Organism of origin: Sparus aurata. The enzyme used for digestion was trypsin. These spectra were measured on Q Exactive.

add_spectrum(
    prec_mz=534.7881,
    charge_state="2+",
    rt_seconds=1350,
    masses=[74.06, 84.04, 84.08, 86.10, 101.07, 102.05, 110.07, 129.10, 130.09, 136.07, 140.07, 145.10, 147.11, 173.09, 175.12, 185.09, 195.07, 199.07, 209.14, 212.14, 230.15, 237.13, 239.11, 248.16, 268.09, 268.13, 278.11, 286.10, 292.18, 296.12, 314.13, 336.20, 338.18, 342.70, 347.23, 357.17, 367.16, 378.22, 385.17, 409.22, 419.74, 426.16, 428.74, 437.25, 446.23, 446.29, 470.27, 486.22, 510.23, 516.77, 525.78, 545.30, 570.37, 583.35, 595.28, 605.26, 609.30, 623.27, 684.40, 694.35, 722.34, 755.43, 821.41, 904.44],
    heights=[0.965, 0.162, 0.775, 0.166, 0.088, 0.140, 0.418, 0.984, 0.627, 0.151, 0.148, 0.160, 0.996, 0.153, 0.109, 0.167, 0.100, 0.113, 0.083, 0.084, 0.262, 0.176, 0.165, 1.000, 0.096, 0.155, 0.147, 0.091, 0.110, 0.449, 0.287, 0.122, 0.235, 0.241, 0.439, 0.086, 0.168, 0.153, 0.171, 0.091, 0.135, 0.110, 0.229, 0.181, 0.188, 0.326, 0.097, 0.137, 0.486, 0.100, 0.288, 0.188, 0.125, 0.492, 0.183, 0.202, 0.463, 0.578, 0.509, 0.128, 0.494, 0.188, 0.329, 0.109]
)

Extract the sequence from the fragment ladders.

The neutral mass of the precursor (m/z 534.7881, 2+) is 1067.562 Da.

y series, C-terminal residue first, counted from water plus a proton (19.018):
y1 147.11: +128.09 = K
y2 248.16: +101.05 = T
y3 347.23: +99.07 = V
y4 446.29: +99.06 = V
y5 583.35: +137.06 = H
y6 684.40: +101.05 = T
y7 755.43: +71.03 = A
Step from the last y ion to MH+: 313.14 = a gap, left open

b ions read from the N-terminal end; the starting point is a proton (1.007):
b? 314.13: +313.12 = a gap, left open
b? 385.17: +71.04 = A
b? 486.22: +101.05 = T
b? 623.27: +137.05 = H
b? 722.34: +99.07 = V
b? 821.41: +99.07 = V
How far from the last b ion to MH+ minus water? 229.15 = a gap, perhaps K + T

Result: (313.12 Da)ATHVVTK, incomplete where a mass is shown.

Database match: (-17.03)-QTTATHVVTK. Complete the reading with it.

313.12 Da is (-17.03)-QTT, whose residues add up to 313.127.
The whole peptide comes to 1067.561 Da, against 1067.562 measured.

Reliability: 0.99
Fragment ions:
248.16,y2
147.11,y1
129.10,y1-H2O
74.06,imm(T)
84.08,imm(K-NH3)
130.09,y1-NH3
623.27,b6
684.40,y6
722.34,b7
583.35,y5
296.12,b3-H2O
347.23,y3
110.07,imm(H)
821.41,b8
446.29,y4
525.78,prec-H2O 2+
314.13,b3
230.15,y2-H2O
342.70,y6 2+
338.18,THV internal
428.74,y8 2+
605.26,b6-H2O
755.43,y7
595.28,a6
437.25,THVV internal
237.13,HV internal
385.17,b4
367.16,b4-H2O
185.09,a2
239.11,TH internal
84.04,a1
145.10,TA-CO internal
378.22,y7 2+
173.09,TA internal
486.22,b5
419.74,y8-H2O 2+
694.35,a7
336.20,HVV internal
292.18,y5 2+
904.44,b9-H2O
195.07,b2-H2O
409.22,ATHV internal
101.07,imm(Q)
357.17,a4
209.14,HV-CO internal